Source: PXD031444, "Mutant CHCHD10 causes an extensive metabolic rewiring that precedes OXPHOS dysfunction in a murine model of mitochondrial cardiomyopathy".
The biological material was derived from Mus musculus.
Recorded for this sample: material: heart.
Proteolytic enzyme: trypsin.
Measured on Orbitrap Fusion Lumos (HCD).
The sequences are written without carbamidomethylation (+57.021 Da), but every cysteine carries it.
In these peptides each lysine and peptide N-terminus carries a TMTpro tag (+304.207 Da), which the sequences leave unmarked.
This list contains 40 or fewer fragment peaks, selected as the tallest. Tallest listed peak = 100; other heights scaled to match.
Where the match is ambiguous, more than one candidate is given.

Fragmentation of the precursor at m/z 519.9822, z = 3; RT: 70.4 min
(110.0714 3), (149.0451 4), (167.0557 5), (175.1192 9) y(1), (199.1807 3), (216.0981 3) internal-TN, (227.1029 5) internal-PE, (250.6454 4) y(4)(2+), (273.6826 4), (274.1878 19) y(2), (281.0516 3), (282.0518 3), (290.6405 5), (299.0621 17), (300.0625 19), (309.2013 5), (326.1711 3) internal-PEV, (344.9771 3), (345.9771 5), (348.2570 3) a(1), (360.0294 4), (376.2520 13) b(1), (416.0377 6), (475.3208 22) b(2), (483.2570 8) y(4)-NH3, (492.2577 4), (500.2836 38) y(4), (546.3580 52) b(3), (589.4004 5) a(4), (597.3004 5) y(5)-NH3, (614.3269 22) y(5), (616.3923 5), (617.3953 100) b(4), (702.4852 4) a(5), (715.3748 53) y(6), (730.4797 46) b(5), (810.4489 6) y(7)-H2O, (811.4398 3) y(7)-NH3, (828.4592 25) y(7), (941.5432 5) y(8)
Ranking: {"AVAALLTNPEVR": "99%"}
PTMs: only the fixed ones
Chemical formula: C63[13C]7H121N17[15N]2O20
Explained intensity: 82%
Backbone bonds with an ion: 10 of 11
From protein: Cullin-associated NEDD8-dissociated protein 2 (Cand2, Q6ZQ73)
Location: 1183-1194
Protein's organism: Mus musculus
Observed mass: 1556.925 Da
Order not shown by the fragments: P9-E10